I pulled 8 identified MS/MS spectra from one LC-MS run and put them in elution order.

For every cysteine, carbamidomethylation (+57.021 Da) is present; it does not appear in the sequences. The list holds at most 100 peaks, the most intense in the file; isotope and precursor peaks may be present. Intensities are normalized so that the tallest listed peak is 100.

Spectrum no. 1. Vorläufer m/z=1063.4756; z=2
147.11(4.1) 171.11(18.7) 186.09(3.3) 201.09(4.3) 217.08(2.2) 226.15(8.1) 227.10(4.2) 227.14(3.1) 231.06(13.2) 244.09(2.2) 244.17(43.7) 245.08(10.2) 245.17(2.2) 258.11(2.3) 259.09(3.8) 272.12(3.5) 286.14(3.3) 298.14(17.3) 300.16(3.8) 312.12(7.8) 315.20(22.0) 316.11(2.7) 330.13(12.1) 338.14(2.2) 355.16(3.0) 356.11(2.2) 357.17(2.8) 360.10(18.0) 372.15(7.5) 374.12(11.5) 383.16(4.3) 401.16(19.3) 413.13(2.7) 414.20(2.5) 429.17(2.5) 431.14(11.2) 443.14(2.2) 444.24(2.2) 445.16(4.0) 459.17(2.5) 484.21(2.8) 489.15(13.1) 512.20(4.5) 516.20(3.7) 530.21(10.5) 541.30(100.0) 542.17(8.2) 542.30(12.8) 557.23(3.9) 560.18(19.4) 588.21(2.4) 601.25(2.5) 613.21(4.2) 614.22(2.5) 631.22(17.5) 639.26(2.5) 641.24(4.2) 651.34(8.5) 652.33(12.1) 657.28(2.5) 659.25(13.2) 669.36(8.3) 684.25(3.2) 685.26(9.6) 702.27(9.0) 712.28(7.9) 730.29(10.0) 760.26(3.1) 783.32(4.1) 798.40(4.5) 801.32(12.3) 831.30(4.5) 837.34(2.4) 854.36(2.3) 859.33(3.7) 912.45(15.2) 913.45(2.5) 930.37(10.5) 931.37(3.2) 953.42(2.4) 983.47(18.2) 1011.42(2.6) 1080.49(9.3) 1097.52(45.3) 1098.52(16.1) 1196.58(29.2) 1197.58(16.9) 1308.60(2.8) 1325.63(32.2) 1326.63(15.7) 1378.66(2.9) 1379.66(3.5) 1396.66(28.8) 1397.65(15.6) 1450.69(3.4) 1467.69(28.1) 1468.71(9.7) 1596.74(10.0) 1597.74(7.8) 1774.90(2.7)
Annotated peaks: 147.11 y1 +K; 244.17 y2 +P; 315.20 y3 +A; 444.24 y4 +E; 541.30 y5 +P; 669.36 y6 +Q; 798.40 y7 +E; 912.45 y8 +N; 983.47 y9 +A; 1097.52 y10 +N; 1196.58 y11 +V; 1325.63 y12 +E; 1396.66 y13 +A; 1467.69 y14 +A; 1596.74 y15 +E; 171.11 b2 +AV; 286.14 b3 +D; 401.16 b4 +D; 530.21 b5 +E; 659.25 b6 +E; 730.29 b7 +A; 801.32 b8 +A; 930.37 b9 +E; 226.15 y2-H2O; 227.14 y2-NH3; 651.34 y6-H2O; 652.33 y6-NH3; 1080.49 y10-NH3; 1308.60 y12-NH3; 1378.66 y13-H2O; 1450.69 y14-NH3; 383.16 b4-H2O; 512.20 b5-H2O; 641.24 b6-H2O; 712.28 b7-H2O; 783.32 b8-H2O; 1011.42 b10-H2O; 186.09 int NA; 201.09 int EA; 217.08 int DE-CO; 227.10 int PE; 231.06 int DD; 244.09 int NE; 245.08 int DE; 258.11 int EQ; 259.09 int EE; 272.12 int EAA; 298.14 int PEA; 300.16 int AEV; 330.13 int VDD; 355.16 int EQP; 356.11 int DEE-H2O; 360.10 int DDE; 372.15 int NEQ; 374.12 int DEE; 414.20 int AEVN; 429.17 int NANE; 445.16 int DEEA; 459.17 int VDDE; 484.21 int EQPE; 489.15 int DDEE; 245.17 y2 isotope; 542.30 y5 isotope; 913.45 y8 isotope; 931.37 b9 isotope; 1098.52 y10 isotope; 1197.58 y11 isotope; 1326.63 y12 isotope; 1379.66 y13-H2O isotope; 1468.71 y14 isotope; 1597.74 y15 isotope
Rank 1: AVDDEEAAEVNANEQPEAPK (99%)
Chemical formula: C87H136N24O38 | Calculated monoisotopic mass: 2124.9447 Da | Precursor mass error: -3.8 ppm | Measured neutral mass: 2124.937 Da | Residues whose order the peaks leave open: A1-V2

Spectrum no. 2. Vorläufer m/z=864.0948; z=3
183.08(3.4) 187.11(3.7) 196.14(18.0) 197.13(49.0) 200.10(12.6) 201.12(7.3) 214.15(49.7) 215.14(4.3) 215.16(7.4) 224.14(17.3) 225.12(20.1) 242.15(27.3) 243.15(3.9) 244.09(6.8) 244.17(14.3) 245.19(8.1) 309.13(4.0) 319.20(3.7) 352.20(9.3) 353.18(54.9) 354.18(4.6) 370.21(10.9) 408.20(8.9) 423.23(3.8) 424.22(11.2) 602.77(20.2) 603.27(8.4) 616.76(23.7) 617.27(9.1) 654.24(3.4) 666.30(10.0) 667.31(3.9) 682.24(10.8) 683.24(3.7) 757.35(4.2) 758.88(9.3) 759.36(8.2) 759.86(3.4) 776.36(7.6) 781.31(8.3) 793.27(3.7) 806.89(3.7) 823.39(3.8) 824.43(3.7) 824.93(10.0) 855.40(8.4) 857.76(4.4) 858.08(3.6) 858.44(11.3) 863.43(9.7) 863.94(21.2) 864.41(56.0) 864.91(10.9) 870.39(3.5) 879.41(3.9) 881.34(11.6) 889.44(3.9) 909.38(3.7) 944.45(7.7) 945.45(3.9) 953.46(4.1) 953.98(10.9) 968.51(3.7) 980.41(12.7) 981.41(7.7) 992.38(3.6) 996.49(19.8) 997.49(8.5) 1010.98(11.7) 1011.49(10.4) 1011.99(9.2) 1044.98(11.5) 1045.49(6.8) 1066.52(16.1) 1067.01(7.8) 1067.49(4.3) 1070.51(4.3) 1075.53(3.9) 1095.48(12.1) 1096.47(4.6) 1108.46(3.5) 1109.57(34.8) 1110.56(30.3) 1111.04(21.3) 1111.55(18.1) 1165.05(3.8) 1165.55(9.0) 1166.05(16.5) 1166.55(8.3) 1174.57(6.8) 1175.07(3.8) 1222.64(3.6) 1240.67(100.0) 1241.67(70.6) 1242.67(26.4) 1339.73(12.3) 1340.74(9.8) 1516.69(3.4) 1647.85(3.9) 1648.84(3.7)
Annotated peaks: 245.19 y2 +LL; 1240.67 y10; 1339.73 y11 +V; 1647.85 y15; 824.43 y15 2+; 953.46 y17 2+ +EE; 1010.98 y18 2+ +D; 1110.56 y20 2+ +AQ; 1174.57 y21 2+ +Q; 242.15 b2 +QL; 370.21 b3 +Q; 1222.64 y10-H2O; 1066.52 y19-NH3 2+; 1165.55 y21-H2O 2+; 1166.05 y21-NH3 2+; 224.14 b2-H2O; 225.12 b2-NH3; 352.20 b3-H2O; 353.18 b3-NH3; 423.23 b4-H2O; 424.22 b4-NH3; 667.31 b6-NH3; 1095.48 b11-H2O; 616.76 b12-H2O 2+; 666.30 b13-H2O 2+; 214.15 a2; 857.76 p-H2O 3+; 858.08 p-NH3 3+; 197.13 int VP; 200.10 int QA; 244.09 int QD; 309.13 int GGGH; 215.16 a2 isotope; 243.15 b2 isotope; 354.18 b3-NH3 isotope; 617.27 b12-H2O 2+ isotope; 824.93 y15 2+ isotope; 1011.49 y18 2+ isotope; 1011.99 y18 2+ 2nd isotope; 1096.47 b11-H2O isotope; 1166.55 y21-NH3 2+ isotope; 1175.07 y21 2+ isotope; 1241.67 y10 isotope; 1242.67 y10 2nd isotope; 1340.74 y11 isotope; 1648.84 y15 isotope
Rank 1: QLQAQDEEGGGHVPERPKQEMLL at M+1 (90%)
Chemical formula: C109H177N33O38S | Calculated monoisotopic mass: 2588.2653 Da | Measured neutral mass: 2589.263 Da (M+1 peak) | Residues whose order the peaks leave open: Q1-L2, A4-Q5, G9-H12, P14-M21

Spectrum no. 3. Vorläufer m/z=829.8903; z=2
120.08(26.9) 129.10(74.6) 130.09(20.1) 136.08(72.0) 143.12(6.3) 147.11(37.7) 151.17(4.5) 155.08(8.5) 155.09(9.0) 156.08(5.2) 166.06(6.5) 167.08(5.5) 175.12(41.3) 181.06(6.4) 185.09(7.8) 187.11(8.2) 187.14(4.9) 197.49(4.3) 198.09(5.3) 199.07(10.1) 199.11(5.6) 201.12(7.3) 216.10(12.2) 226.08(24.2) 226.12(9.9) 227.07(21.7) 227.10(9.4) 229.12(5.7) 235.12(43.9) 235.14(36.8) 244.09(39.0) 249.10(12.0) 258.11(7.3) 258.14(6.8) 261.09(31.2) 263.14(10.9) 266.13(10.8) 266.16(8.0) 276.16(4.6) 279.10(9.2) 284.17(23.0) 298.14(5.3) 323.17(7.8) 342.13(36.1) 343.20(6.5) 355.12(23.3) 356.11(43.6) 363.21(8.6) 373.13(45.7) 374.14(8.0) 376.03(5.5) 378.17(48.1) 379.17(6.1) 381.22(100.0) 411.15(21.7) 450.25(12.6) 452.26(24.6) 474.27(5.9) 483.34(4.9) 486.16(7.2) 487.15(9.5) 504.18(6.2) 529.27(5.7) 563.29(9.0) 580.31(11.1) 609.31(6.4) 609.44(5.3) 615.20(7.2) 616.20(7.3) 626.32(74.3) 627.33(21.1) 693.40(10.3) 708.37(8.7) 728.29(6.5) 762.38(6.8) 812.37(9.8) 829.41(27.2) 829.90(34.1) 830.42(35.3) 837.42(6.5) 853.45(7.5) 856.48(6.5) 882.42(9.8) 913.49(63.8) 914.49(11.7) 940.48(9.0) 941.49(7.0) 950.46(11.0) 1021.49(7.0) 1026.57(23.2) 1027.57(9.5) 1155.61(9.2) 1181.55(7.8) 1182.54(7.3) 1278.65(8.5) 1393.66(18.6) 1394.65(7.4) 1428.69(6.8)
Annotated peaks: 147.11 y1 +K; 284.17 y2 +H; 381.22 y3 +P; 452.26 y4 +A; 580.31 y5 +Q; 693.40 y6 +I; 913.49 y8 +GY; 1026.57 y9 +I; 1155.61 y10 +E; 244.09 b2 +QD; 373.13 b3 +E; 504.18 b4 +M; 129.10 y1-H2O; 130.09 y1-NH3; 266.16 y2-H2O; 363.21 y3-H2O; 563.29 y5-NH3; 226.08 b2-H2O; 227.07 b2-NH3; 355.12 b3-H2O; 356.11 b3-NH3; 486.16 b4-H2O; 487.15 b4-NH3; 616.20 b5-NH3; 728.29 b6-H2O; 216.10 a2; 829.90 p 2+; 235.12 int PH; 261.09 int EM; 136.08 Y immonium; 374.14 b3 isotope; 914.49 y8 isotope; 1027.57 y9 isotope
Rank 1: QDEMEIGYIQAPHK (99%)
Chemical formula: C72H111N19O24S | Calculated monoisotopic mass: 1657.7770 Da | Precursor mass error: -6.6 ppm | Measured neutral mass: 1657.766 Da | Residues whose order the peaks leave open: Q1-D2, G7-Y8

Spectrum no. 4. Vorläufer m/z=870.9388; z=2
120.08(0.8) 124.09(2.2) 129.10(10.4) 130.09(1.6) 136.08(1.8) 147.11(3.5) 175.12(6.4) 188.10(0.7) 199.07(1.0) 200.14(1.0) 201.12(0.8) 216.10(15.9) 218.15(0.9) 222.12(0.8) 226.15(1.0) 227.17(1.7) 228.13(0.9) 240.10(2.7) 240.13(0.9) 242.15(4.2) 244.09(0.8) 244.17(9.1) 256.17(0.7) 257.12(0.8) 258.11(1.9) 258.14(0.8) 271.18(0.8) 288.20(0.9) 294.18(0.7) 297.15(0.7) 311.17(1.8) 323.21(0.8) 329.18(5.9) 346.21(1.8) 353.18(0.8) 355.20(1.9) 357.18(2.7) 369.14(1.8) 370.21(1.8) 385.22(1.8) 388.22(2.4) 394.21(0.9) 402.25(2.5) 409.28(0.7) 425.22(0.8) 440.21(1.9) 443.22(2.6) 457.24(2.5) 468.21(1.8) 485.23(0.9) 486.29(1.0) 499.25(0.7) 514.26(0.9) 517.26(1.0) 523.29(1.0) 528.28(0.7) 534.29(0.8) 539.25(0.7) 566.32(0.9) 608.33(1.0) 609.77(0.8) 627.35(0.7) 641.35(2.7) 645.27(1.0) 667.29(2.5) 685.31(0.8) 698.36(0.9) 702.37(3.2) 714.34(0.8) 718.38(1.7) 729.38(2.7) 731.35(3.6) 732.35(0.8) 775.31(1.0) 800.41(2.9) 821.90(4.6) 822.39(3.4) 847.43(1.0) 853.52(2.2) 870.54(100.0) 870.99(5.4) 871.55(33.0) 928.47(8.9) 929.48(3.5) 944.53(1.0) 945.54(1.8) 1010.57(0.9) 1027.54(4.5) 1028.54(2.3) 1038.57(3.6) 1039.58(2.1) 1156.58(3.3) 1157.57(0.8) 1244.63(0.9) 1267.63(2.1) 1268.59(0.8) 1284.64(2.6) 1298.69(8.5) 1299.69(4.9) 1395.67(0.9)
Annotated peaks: 147.11 y1 +K; 244.17 y2 +P; 486.29 y4 +LE; 729.38 y7 +GGE; 800.41 y8 +A; 928.47 y10 +GA; 1027.54 y11 +V; 1156.58 y12 +E; 1284.64 y13 +Q; 216.10 b2 +SQ; 329.18 b3 +L; 457.24 b4 +Q; 714.34 b6 +QE; 129.10 y1-H2O; 130.09 y1-NH3; 226.15 y2-H2O; 355.20 y3-H2O; 1267.63 y13-NH3; 1395.67 y14-NH3; 199.07 b2-NH3; 311.17 b3-H2O; 440.21 b4-NH3; 188.10 a2; 228.13 int VGA; 244.09 int GGE; 257.12 int GAAG; 357.18 int QEV; 370.21 int QLQ; 485.23 int QQEV; 499.25 int LQQE; 929.48 y10 isotope; 1028.54 y11 isotope; 1157.57 y12 isotope
Rank 1: SQLQQEVGAAGGELEPK (99%)
Chemical formula: C73H121N21O28 | Calculated monoisotopic mass: 1739.8690 Da | Precursor mass error: -3.4 ppm | Measured neutral mass: 1739.863 Da | Residues whose order the peaks leave open: S1-Q2, G8-A9, G11-E13, L14-E15

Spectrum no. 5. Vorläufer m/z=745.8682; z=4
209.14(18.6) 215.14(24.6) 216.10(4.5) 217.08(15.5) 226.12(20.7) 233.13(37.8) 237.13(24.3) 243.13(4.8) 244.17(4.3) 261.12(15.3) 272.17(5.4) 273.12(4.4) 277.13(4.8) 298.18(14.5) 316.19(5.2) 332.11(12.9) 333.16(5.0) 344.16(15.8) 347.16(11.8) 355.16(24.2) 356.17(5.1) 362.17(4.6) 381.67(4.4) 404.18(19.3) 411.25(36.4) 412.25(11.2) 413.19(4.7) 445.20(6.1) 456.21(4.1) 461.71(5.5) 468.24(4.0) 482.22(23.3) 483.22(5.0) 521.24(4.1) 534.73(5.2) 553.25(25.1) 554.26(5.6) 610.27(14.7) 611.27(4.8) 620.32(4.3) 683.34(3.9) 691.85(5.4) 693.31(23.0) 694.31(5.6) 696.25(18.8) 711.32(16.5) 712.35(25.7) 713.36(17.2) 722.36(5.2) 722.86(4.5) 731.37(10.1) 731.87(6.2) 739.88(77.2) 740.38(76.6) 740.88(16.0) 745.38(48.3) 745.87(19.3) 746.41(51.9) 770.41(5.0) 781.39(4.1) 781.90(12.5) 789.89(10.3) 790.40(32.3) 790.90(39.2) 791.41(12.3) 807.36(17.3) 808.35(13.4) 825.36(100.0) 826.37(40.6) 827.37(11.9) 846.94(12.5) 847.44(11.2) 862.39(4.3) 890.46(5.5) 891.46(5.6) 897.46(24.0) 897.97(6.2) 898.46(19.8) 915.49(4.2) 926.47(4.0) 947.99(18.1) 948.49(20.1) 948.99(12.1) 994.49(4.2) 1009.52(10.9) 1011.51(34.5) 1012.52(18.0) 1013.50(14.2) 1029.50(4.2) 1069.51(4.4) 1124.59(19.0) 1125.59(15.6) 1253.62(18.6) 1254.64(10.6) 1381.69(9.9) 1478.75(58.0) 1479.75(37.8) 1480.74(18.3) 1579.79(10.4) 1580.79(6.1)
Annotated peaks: 411.25 y3 +HVR; 712.35 y5 +WD; 897.46 y7 +GK; 1011.51 y8 +N; 1124.59 y9 +I; 1253.62 y10 +E; 1381.69 y11 +Q; 1478.75 y12 +P; 739.88 y12 2+; 1579.79 y13 +T; 790.40 y13 2+; 846.94 y14 2+ +I; 947.99 y16 2+ +TT; 1029.50 y17 2+ +Y; 237.13 b2 +HV; 482.22 b4 +NM; 553.25 b5 +A; 277.13 b5 2+; 610.27 b6 +G; 711.32 b7 +T; 825.36 b8 +N; 413.19 b8 2+; 461.71 b9 2+ +P; 994.49 y8-NH3; 731.37 y12-NH3 2+; 781.39 y13-H2O 2+; 781.90 y13-NH3 2+; 333.16 b3-H2O; 693.31 b7-H2O; 347.16 b7-H2O 2+; 807.36 b8-H2O; 404.18 b8-H2O 2+; 534.73 b10-NH3 2+; 209.14 a2; 215.14 int TI; 216.10 int TN; 226.12 int PQ; 233.13 int PY-CO; 243.13 int EI; 261.12 int PY; 273.12 int GTN; 298.18 int TTI-H2O; 316.19 int TTI; 344.16 int PYT-H2O; 355.16 int PQE; 362.17 int PYT; 456.21 int TPQE; 468.24 int PQEI; 356.17 int PQE isotope; 412.25 y3 isotope; 483.22 b4 isotope; 554.26 b5 isotope; 611.27 b6 isotope; 694.31 b7-H2O isotope; 731.87 y12-NH3 2+ isotope; 740.38 y12 2+ isotope; 740.88 y12 2+ 2nd isotope; 790.90 y13 2+ isotope; 791.41 y13 2+ 2nd isotope; 826.37 b8 isotope; 827.37 b8 2nd isotope; 847.44 y14 2+ isotope; 898.46 y7 isotope; 948.49 y16 2+ isotope; 948.99 y16 2+ 2nd isotope; 1012.52 y8 isotope; 1125.59 y9 isotope; 1254.64 y10 isotope; 1479.75 y12 isotope; 1480.74 y12 2nd isotope; 1580.79 y13 isotope
Rank 1: HVNMAGTNPYTTITPQEINGKWDHVR at M+1 (90%)
Chemical formula: C130H199N39O40S | Calculated monoisotopic mass: 2978.4457 Da | Measured neutral mass: 2979.444 Da (M+1 peak) | Residues whose order the peaks leave open: H1-V2, N3-M4, G20-K21, W22-D23, H24-R26

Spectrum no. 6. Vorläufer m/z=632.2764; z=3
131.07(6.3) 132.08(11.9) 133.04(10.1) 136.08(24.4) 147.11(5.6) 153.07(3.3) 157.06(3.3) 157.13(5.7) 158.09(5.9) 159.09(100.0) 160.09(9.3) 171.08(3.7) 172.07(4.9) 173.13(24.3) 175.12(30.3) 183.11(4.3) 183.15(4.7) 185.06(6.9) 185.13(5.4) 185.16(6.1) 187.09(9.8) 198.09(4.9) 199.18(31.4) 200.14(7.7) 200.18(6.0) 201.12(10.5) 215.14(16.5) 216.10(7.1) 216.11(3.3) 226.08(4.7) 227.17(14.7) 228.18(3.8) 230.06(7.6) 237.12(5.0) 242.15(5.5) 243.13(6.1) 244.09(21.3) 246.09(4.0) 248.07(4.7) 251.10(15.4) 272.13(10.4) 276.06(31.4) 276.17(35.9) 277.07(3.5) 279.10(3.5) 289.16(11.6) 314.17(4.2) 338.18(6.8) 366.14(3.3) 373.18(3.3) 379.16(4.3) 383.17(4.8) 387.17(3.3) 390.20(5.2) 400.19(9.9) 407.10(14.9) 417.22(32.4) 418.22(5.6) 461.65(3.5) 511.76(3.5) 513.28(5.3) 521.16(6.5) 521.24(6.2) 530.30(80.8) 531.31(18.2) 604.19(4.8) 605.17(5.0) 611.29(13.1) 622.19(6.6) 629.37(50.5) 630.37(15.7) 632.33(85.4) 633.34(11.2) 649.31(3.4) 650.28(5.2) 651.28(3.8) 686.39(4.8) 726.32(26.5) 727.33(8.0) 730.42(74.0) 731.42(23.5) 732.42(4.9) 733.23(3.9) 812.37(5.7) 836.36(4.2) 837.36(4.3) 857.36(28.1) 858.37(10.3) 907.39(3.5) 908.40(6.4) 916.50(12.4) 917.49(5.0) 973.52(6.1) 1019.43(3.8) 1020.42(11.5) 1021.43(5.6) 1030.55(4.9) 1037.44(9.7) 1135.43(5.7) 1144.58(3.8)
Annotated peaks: 175.12 y1 +R; 289.16 y2 +N; 417.22 y3 +Q; 530.30 y4 +I; 629.37 y5 +V; 730.42 y6 +T; 916.50 y7 +W; 973.52 y8 +G; 1030.55 y9 +G; 1144.58 y10 +N; 276.06 b2 +CD; 407.10 b3 +M; 622.19 b5 +NT; 158.09 y1-NH3; 272.13 y2-NH3; 400.19 y3-NH3; 513.28 y4-NH3; 604.19 b5-H2O; 733.23 b6-H2O; 133.04 a1; 248.07 a2; 172.07 int NG; 173.13 int TV-CO; 183.11 int TV-H2O; 198.09 int NT-H2O; 201.12 int TV; 216.10 int NT; 226.08 int EN-H2O; 242.15 int IQ; 244.09 int EN; 246.09 int MN; 159.09 W immonium; 160.09 W immonium isotope; 277.07 b2 isotope; 418.22 y3 isotope; 531.31 y4 isotope; 630.37 y5 isotope; 731.42 y6 isotope; 732.42 y6 2nd isotope
Rank 1: CDMNTENGGWTVIQNR (99%)
Chemical formula: C76H119N25O28S2 | Calculated monoisotopic mass: 1893.8098 Da | Precursor mass error: -1.3 ppm | Measured neutral mass: 1893.807 Da | Residues whose order the peaks leave open: C1-D2, N4-T5

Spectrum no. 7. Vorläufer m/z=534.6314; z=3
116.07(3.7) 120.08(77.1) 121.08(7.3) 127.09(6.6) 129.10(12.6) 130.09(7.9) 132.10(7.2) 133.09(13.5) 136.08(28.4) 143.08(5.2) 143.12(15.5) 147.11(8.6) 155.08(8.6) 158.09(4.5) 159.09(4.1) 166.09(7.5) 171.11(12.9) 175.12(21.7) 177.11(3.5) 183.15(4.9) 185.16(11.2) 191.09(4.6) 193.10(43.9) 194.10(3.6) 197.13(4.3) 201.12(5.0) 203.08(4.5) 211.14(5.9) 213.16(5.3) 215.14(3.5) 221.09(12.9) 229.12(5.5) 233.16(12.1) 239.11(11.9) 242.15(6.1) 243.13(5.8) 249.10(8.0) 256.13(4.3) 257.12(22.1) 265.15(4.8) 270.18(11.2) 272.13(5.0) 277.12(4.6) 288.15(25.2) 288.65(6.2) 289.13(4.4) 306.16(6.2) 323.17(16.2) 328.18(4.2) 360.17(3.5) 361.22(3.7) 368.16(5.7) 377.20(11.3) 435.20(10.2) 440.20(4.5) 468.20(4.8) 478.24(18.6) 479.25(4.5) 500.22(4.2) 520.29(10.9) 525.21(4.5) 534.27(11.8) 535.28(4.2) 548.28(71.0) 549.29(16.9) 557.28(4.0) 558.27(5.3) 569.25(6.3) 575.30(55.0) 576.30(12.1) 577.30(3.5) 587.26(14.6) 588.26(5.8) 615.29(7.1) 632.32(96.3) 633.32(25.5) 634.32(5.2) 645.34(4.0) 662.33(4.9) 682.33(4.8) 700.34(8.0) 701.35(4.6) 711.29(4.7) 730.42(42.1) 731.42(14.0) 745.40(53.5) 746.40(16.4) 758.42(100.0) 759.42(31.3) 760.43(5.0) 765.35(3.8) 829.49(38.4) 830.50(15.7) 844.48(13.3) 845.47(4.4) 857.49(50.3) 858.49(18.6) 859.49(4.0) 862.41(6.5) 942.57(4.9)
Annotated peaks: 175.12 y1 +R; 306.16 y2 +M; 377.20 y3 +A; 478.24 y4 +T; 575.30 y5 +P; 288.15 y5 2+; 632.32 y6 +G; 745.40 y7 +L; 844.48 y8 +V; 272.13 b2 +RD; 435.20 b3 +Y; 548.28 b4 +L; 645.34 b5 +P; 323.17 b5 2+; 758.42 b6 +L; 857.49 b7 +V; 158.09 y1-NH3; 289.13 y2-NH3; 360.17 y3-NH3; 557.28 y5-H2O; 558.27 y5-NH3; 615.29 y6-NH3; 520.29 a4; 730.42 a6; 829.49 a7; 127.09 int GP-CO; 143.12 int LG-CO; 155.08 int GP; 171.11 int LG; 183.15 int LP-CO; 185.16 int LV-CO; 203.08 int AM; 211.14 int LP; 213.16 int LV; 256.13 int GPT; 270.18 int VLG; 136.08 Y immonium; 288.65 y5 2+ isotope; 479.25 y4 isotope; 549.29 b4 isotope; 576.30 y5 isotope; 577.30 y5 2nd isotope; 633.32 y6 isotope; 731.42 a6 isotope; 746.40 y7 isotope; 759.42 b6 isotope; 760.43 b6 2nd isotope; 830.50 a7 isotope; 858.49 b7 isotope; 859.49 b7 2nd isotope
Rank 1: RDYLPLVLGPTAMR (99%)
Chemical formula: C72H120N20O19S | Calculated monoisotopic mass: 1600.8759 Da | Precursor mass error: -2.2 ppm | Measured neutral mass: 1600.872 Da | Residues whose order the peaks leave open: R1-D2
Another precursor seems to contribute: GYFLSGWHT, charge 2, m/z 534.25; its peaks: 221.09 b2; 257.12 y2; 368.16 b3; 500.22 y4; 587.26 y5; 700.34 y6

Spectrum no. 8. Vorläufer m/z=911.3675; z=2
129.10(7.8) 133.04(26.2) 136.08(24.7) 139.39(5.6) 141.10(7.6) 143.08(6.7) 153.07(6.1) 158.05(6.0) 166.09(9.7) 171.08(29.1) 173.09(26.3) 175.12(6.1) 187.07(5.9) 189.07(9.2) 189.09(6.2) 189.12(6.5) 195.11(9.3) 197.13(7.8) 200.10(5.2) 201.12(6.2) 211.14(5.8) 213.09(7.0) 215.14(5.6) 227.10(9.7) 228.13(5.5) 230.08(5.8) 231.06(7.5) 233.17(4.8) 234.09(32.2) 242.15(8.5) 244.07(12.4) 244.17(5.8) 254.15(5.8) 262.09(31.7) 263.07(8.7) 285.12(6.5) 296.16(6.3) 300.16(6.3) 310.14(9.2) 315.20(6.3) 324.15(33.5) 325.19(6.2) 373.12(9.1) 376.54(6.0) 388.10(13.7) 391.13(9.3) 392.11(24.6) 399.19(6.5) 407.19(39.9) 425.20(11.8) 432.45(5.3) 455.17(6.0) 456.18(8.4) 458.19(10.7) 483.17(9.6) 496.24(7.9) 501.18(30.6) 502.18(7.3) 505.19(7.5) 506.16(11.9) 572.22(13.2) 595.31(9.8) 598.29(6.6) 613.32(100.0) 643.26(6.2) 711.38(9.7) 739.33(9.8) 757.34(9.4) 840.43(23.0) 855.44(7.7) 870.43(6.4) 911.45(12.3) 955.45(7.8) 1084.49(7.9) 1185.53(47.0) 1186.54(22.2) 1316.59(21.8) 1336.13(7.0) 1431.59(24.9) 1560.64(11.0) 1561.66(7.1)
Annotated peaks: 166.09 y1 +F; 598.29 y4 +REF; 711.38 y5 +L; 840.43 y6 +E; 955.45 y7 +D; 1084.49 y8 +E; 1185.53 y9 +T; 1316.59 y10 +M; 1431.59 y11 +D; 1560.64 y12 +E; 262.09 b2 +CT; 391.13 b3 +E; 506.16 b4 +D; 244.07 b2-H2O; 373.12 b3-H2O; 133.04 a1; 234.09 a2; 1186.54 y9 isotope
Rank 1: CTEDMTEDELREFF (99%)
Chemical formula: C76H112N18O30S2 | Calculated monoisotopic mass: 1820.7233 Da | Precursor mass error: -1.6 ppm | Measured neutral mass: 1820.720 Da | Residues whose order the peaks leave open: C1-T2, R11-F13

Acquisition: The sample is from Homo sapiens. Experimental condition: clinical group: rheumatoid arthritis; material: CD14+ monocytes; treatment: tocilizumab; time: 4 months; method: LC-MS/MS Q Exactive. Tandem mass spectra were obtained by HCD.